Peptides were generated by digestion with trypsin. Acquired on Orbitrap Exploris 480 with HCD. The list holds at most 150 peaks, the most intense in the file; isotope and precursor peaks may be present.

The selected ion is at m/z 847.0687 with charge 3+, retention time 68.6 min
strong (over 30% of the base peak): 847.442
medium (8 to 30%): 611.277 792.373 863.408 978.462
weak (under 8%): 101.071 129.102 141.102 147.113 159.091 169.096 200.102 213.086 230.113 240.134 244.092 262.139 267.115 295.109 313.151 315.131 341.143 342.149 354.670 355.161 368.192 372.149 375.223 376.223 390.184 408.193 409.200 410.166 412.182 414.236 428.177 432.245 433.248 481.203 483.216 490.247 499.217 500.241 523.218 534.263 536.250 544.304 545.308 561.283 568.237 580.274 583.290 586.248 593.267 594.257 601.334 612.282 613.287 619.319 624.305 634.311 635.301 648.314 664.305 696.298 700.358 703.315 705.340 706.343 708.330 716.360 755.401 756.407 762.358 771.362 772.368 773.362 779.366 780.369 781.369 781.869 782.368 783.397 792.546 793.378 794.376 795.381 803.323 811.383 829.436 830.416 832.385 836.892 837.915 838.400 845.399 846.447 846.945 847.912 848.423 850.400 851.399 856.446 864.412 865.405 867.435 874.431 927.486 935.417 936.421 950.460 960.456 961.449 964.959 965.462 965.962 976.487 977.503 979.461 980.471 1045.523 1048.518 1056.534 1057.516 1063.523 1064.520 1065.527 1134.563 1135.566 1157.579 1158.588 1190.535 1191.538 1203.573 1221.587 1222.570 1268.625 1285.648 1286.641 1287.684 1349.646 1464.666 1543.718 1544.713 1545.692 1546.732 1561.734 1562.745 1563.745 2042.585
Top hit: PAADGAQPAAQPDQSASLASGSADIDK (confidence 0.99)
PTMs: none
Formula: C104H167N31O43
Theoretical neutral mass: 2538.1834 Da
Matched intensity: 49%
Bonds covered: 25 of 26
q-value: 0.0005
Source protein: Outer membrane OstA family protein (RL0420, Q1MM91)
Protein's organism: Rhizobium johnstonii
Residues the ladder does not order: P1-A2
Identified fragments:
147.113 → y1+
262.139 → y2+
375.223 → y3+
490.247 → y4+
561.283 → y5+
648.314 → y6+
705.340 → y7+
792.373 → y8+
863.408 → y9+
976.487 → y10+
1063.523 → y11+
1134.563 → y12+
1221.587 → y13+
1349.646 → y14+
1464.666 → y15+
1561.734 → y16+
781.369 → y16++
845.399 → y17++
964.959 → y20++
169.096 → b2+
240.134 → b3+
355.161 → b4+
412.182 → b5+
483.216 → b6+
611.277 → b7+
708.330 → b8+
779.366 → b9+
850.400 → b10+
978.462 → b11+
1190.535 → b13+
129.102 → y1-H2O+
1045.523 → y11-H2O+
1203.573 → y13-H2O+
1543.718 → y16-H2O+
772.368 → y16-H2O++
836.892 → y17-NH3++
593.267 → b7-H2O+
594.257 → b7-NH3+
832.385 → b10-H2O+
960.456 → b11-H2O+
1057.516 → b12-H2O+
1545.692 → b17-H2O+
141.102 → a2+
950.460 → a11+
200.102 → internal AQ
213.086 → internal PD
244.092 → internal DQ
315.131 → internal AADG
341.143 → internal QPD
368.192 → internal AQPA
372.149 → internal DGAQ
428.177 → internal PDQS
499.217 → internal PDQSA
580.274 → internal PAAQPD
586.248 → internal PDQSAS
101.071 → immonium Q
342.149 → internal QPD M+1
376.223 → y3+ M+1
612.282 → b7+ M+1
613.287 → b7+ M+2
706.343 → y7+ M+1
780.369 → b9+ M+1
781.869 → y16++ M+1
782.368 → y16++ M+2
793.378 → y8+ M+1
794.376 → y8+ M+2
795.381 → y8+ M+3
851.399 → b10+ M+1
864.412 → y9+ M+1
965.462 → y20++ M+1
965.962 → y20++ M+2
979.461 → b11+ M+1
980.471 → b11+ M+2
1064.520 → y11+ M+1
1065.527 → y11+ M+2
1135.566 → y12+ M+1
1191.538 → b13+ M+1
1544.713 → y16-H2O+ M+1
1562.745 → y16+ M+1
1563.745 → y16+ M+2